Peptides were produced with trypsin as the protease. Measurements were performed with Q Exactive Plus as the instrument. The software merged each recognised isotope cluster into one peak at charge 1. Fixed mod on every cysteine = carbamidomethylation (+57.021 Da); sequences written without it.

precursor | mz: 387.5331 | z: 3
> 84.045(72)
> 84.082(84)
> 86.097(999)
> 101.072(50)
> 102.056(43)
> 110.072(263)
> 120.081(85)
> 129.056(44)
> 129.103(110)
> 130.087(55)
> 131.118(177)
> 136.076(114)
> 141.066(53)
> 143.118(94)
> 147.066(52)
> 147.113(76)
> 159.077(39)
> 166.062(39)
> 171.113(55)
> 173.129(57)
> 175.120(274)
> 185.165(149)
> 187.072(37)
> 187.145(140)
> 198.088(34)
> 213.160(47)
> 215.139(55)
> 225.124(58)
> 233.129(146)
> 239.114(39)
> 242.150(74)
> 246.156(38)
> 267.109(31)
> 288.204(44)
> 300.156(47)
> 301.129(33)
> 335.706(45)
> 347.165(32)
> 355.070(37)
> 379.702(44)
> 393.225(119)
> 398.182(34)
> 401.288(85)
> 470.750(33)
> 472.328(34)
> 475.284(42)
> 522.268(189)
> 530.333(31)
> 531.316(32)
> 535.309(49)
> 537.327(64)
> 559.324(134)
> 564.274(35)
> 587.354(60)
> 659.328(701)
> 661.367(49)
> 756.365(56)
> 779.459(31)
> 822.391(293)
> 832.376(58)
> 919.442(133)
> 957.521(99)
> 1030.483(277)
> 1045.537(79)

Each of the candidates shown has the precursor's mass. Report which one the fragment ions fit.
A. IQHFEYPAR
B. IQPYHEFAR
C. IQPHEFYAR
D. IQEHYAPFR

B, peptide IQPYHEFAR. Tally of matched b and y ions: 4 for A, 8 for B, 5 for C and 3 for D.

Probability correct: 0.99
Ions assigned: 175.120 y1, 246.156 y2, 393.225 y3, 522.268 y4, 659.328 y5, 822.391 y6, 919.442 y7, 242.150 b2, 1030.483 y8-NH3, 225.124 b2-NH3, 239.114 internal-HE-CO, 267.109 internal-HE, 301.129 internal-YH, 398.182 internal-PYH, 84.045 imm. E-H2O, 86.097 imm. L/I, 101.072 imm. Q, 102.056 imm. E, 110.072 imm. H, 120.081 imm. F, 136.076 imm. Y